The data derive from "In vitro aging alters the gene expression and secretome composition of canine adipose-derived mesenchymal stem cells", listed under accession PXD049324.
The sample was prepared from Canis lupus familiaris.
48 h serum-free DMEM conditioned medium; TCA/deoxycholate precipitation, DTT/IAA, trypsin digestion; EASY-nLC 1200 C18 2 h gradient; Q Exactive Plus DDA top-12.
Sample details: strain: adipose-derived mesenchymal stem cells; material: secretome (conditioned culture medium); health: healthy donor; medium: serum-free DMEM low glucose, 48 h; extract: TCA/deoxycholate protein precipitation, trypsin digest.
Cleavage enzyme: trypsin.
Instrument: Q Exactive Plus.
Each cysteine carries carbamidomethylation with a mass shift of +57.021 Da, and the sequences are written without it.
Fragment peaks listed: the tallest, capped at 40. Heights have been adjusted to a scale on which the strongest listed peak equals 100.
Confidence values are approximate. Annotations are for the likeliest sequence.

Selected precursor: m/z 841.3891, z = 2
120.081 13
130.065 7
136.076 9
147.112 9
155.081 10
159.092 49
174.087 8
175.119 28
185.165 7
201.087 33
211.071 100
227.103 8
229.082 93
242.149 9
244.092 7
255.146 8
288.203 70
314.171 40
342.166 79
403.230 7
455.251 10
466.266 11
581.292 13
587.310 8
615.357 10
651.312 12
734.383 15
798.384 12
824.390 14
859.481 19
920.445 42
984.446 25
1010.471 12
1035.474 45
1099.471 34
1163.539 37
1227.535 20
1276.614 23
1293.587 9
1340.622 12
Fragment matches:
211.071 b2-H2O
229.082 b2
342.166 b3
288.203 y2
1035.474 y9-CH4SO
920.445 y8-CH4SO
314.171 a3
1163.539 y10-CH4SO
1099.471 y9
201.087 a2
175.119 y1
984.446 y8
1276.614 y11-CH4SO
1227.535 y10
734.383 y6-CH4SO
120.081 F immonium
651.312 y5
1340.622 y11
798.384 y6
455.251 b4
242.149 internal LQ
403.230 y3
244.092 internal QD
Ranking:
1. (+26)-DSLLQDGEFTM(ox)DLR: fairly confident
Mods: an acetaldehyde adduct on the N-terminus and oxidation on M11
Monoisotopic mass: 1680.7665 Da
Mass error: -1.7 ppm
Protein: Profilin (PFN1, A0A8C0PGH0)
Position in protein: 76-89
Protein's organism: Canis lupus
Order not fixed by the main ion series: D1-S2, G7-E8, T10-M11